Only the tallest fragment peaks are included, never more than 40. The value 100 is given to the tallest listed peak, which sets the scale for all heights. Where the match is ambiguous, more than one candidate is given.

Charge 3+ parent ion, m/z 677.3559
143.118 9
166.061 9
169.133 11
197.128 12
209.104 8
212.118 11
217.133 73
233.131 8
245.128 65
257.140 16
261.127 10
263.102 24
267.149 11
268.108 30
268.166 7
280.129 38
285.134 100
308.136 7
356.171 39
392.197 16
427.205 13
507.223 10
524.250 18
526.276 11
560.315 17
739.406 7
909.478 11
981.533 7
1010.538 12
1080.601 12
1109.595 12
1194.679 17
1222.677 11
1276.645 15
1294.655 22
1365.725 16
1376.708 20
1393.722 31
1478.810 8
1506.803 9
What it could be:
1) FHAAVEPIRGDTVIPFFN	high
Modified residues: none
Formula: C96H140N24O25
Calculated mass: 2029.0421 Da
Error: +1.8 ppm
Matched intensity: 68%
Cleavages seen: 8 of 17
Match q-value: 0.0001
Protein's organism: Priestia megaterium
Stretches of unproven order: F1-H2, E6-T12, P15-F16, F17-N18
Fragment annotation: {"280.13": "y2 +FN", "524.25": "y4 +PF", "285.13": "b2 +FH", "356.17": "b3 +A", "427.21": "b4 +A", "526.28": "b5 +V", "1294.66": "b12", "1393.72": "b13 +V", "1506.80": "b14 +I", "263.10": "y2-NH3", "507.22": "y4-NH3", "1276.65": "b12-H2O", "257.14": "a2", "1365.73": "a13", "1478.81": "a14", "209.10": "internal-HA", "217.13": "internal-PF-CO", "245.13": "internal-PF", "392.20": "internal-PFF"}

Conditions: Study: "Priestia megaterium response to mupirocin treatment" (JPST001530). Taxon: Priestia megaterium NBRC 15308 = ATCC 14581. The sample: strain: NBRC 15308 (ATCC 14581). The proteins underwent trypsin digestion. Tandem mass spectra were obtained on Q Exactive.